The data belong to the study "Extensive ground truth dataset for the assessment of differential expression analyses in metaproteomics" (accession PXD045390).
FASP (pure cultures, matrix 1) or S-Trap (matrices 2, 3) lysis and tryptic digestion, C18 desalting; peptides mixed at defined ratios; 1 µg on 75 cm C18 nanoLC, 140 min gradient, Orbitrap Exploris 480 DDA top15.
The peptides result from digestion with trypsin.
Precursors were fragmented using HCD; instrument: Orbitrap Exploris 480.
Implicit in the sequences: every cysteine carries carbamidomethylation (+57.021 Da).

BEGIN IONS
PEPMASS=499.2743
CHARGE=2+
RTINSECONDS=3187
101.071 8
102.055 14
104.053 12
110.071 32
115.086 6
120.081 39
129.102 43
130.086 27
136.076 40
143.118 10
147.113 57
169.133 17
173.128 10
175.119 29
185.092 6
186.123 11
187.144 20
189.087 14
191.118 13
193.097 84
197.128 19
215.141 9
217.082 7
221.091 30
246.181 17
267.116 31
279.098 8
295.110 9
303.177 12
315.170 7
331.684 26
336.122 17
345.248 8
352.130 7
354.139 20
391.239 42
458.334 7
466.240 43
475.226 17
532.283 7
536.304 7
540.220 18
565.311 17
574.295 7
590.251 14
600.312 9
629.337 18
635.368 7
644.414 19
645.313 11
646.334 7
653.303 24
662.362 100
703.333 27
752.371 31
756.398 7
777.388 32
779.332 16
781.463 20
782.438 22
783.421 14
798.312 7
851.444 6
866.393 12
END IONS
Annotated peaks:
147.113  y1
129.102  y1-18
391.239  y6^2+
110.071  imm. H
752.371  b6
130.086  y1-17
653.303  b5
354.139  b3
644.414  y5
540.220  b4
246.181  y2
102.055  imm. E
189.087  a2
345.248  y3
458.334  y4
217.082  b2
851.444  b7
Peptide matches:
* SEHWIVVK (99%)
PTMs: none
Calculated mass: 996.5393 Da
Explained intensity: 30%
Backbone bonds with an ion: 6 of 7
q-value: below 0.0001